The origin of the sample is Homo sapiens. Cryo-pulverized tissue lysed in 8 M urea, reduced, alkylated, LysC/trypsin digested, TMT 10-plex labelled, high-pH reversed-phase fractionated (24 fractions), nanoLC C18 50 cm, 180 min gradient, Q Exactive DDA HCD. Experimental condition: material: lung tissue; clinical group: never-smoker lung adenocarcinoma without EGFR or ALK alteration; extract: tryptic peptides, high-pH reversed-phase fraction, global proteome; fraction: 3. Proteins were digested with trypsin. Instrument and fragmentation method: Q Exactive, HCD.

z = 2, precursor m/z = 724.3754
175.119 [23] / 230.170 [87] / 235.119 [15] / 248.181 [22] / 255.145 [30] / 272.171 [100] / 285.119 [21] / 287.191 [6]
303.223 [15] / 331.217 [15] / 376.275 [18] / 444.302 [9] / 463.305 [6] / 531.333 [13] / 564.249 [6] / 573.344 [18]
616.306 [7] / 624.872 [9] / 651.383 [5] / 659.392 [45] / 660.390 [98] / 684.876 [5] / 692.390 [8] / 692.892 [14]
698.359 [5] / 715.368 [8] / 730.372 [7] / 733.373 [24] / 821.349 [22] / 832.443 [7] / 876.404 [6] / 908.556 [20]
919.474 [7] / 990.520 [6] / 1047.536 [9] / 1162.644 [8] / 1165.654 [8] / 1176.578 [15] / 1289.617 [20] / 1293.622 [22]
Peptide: [TMT6plex]-TLEC[Carbamidomethyl]VSAGEPR, 99%
Mods: a TMT 6/10/11-plex tag on the N-terminus and carbamidomethylation on C4
Chemical formula: C57[13C]4H103N16[15N]O21S
Monoisotopic mass: 1446.7340 Da
Error: +1.6 ppm
Share of listed intensity explained: 48%
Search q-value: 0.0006
Protein match: Basement membrane-specific heparan sulfate proteoglycan core protein (HSPG2, P98160)
Location: 3131-3141
Termini: one end was not made by the enzyme
Ions assigned: 272.171 y2, 230.170 cleaved tag, 255.145 y2-NH3, 733.373 b4, 175.119 y1, 573.344 b3, 1176.578 b9, 303.223 a1, 331.217 b1, 444.302 b2, 1047.536 b8, 715.368 y7, 832.443 b5, 919.474 b6, 616.306 y6, 990.520 b7